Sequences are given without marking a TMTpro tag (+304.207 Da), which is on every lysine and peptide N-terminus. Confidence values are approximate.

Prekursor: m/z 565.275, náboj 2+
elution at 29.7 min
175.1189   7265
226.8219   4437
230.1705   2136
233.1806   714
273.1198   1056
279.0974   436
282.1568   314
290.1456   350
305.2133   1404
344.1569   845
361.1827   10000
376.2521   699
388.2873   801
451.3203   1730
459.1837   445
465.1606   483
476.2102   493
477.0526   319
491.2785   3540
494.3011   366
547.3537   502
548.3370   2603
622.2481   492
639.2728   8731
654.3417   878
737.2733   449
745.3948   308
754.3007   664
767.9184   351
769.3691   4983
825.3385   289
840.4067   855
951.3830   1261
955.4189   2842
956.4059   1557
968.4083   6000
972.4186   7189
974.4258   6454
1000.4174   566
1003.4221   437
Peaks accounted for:
y1: 175.1189
y2-NH3: 273.1198
int(DY): 279.0974
y2: 290.1456
intact tag: 305.2133
y3-NH3: 344.1569
y3: 361.1827
b1: 376.2521
y4-NH3: 459.1837
int(DYDA): 465.1606
y4: 476.2102
b2: 491.2785
y5-NH3: 622.2481
y5: 639.2728
b3: 654.3417
y6-NH3: 737.2733
y6: 754.3007
b4: 769.3691
b5: 840.4067
Potential peptides:
1. ADYDADR | 99%
Chemical formula: C41[13C]7H73N11[15N]2O18 | Calculated monoisotopic mass: 1128.5372 Da | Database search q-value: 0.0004 | Precursor neutral mass: 1128.535 Da

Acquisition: Enzyme: trypsin. The mass spectrometer was Orbitrap Fusion Lumos.